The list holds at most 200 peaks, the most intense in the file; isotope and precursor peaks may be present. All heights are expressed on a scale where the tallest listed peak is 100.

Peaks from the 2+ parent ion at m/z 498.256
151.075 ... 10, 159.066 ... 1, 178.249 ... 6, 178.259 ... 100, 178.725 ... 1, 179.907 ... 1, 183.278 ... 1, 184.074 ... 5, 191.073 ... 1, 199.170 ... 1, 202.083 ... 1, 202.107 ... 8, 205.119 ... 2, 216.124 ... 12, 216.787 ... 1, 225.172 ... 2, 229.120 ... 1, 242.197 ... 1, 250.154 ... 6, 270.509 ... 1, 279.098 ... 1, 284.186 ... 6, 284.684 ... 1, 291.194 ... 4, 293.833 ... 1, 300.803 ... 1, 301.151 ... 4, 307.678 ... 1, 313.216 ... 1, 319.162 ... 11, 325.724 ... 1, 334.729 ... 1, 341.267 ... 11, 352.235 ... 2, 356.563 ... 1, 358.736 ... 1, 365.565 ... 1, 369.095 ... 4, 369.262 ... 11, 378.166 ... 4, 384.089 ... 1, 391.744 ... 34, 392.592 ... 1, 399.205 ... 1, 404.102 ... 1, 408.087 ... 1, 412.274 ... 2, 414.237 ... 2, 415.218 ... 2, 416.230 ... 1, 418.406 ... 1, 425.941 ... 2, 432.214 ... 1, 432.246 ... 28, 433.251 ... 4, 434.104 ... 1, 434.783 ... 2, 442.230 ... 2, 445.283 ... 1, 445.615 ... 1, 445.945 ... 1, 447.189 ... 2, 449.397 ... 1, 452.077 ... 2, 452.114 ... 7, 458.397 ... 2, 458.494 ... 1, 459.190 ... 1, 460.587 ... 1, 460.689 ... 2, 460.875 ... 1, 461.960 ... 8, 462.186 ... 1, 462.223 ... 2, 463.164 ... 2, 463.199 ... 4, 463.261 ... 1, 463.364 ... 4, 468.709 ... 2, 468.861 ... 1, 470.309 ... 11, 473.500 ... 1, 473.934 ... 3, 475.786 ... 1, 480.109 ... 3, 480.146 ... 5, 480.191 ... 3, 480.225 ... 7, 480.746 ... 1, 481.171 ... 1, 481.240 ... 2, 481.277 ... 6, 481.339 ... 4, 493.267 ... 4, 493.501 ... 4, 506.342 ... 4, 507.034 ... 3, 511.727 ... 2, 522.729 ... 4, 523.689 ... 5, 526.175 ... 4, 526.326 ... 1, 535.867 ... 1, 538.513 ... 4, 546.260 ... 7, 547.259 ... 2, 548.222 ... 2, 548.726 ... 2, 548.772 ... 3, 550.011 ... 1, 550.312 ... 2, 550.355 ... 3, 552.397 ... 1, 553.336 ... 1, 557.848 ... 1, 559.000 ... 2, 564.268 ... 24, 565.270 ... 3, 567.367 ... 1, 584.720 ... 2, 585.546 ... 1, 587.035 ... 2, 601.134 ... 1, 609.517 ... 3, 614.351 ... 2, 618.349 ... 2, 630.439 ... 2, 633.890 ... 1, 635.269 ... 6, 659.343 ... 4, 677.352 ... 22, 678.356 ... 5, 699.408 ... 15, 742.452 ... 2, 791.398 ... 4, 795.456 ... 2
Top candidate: YDVSVLNSV
How sure: 99%
Alternatives: none
Mods: none
Chemical formula: C44H70N10O16
Order taken from the database: Y1-D2, S4-V5, S8-V9
Marked peaks: 205.119 [y2 +SV] | 319.162 [y3 +N] | 432.246 [y4 +L] | 618.349 [y6 +SV] | 279.098 [b2 +YD] | 378.166 [b3 +V] | 564.268 [b5 +SV] | 677.352 [b6 +L] | 791.398 [b7 +N] | 301.151 [y3-H2O] | 414.237 [y4-H2O] | 415.218 [y4-NH3] | 699.408 [y7-H2O] | 447.189 [b4-H2O] | 546.260 [b5-H2O] | 659.343 [b6-H2O] | 433.251 [y4 13C] | 547.259 [b5-H2O 13C] | 565.270 [b5 13C] | 678.356 [b6 13C]

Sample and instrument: Sample from Homo sapiens. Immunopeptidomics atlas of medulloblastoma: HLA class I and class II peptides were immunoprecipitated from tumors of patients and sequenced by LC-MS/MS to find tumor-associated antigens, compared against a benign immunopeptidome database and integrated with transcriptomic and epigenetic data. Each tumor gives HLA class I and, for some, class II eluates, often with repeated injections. Conditions of this sample: material: brain tumor tissue; clinical group: medulloblastoma; extract: HLA class I immunoprecipitation (W6/32). There was no protease digestion in this experiment. Note that the data were acquired on Orbitrap Fusion Lumos with CID fragmentation.